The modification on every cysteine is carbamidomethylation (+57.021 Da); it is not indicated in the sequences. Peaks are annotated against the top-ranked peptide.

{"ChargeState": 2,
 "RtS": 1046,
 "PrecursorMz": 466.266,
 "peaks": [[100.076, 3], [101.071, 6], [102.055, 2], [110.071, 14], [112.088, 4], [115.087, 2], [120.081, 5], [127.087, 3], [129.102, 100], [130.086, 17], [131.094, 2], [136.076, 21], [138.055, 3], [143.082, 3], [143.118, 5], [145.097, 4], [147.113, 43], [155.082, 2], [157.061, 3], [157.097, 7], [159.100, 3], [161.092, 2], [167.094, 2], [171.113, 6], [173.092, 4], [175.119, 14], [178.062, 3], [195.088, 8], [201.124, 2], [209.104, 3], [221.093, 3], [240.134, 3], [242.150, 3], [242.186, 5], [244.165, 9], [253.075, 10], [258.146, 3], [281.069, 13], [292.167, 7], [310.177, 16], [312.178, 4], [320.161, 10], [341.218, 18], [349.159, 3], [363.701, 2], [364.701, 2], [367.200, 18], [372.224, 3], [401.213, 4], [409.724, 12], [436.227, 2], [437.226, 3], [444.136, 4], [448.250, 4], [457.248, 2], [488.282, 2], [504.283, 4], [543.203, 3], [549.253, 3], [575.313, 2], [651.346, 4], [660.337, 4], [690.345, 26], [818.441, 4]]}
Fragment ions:
y1 +K: 147.113
y2 +P: 244.165
y3 +P: 341.218
y4 +Y: 504.283
y6 +GE: 690.345
y7 +K: 818.441
y7²⁺: 409.724
b2 +LK: 242.186
y1-H2O: 129.102
y1-NH3: 130.086
y7-NH3²⁺: 401.213
E immonium: 102.055
Y immonium: 136.076
Candidates:
1. LKGEYPPK, very strong
Molecular formula: C44H70N10O12
Monoisotopic mass: 930.5175 Da
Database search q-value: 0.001
Measured neutral mass: 930.517 Da
Order taken from the database: G3-E4

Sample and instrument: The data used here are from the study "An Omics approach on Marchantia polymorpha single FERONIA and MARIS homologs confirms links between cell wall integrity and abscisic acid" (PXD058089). The sample comes from Marchantia polymorpha. Experimental condition: run type: fraction series; material: thallus with rhizoids; pooled conditions: Tak-1, Tak-2, Mpfer-1, Mpmri-1; extract: strong cation exchange fractionation; fraction: SCX fraction 8. The proteins had been digested by trypsin. Data were collected with HCD fragmentation on Q Exactive Plus.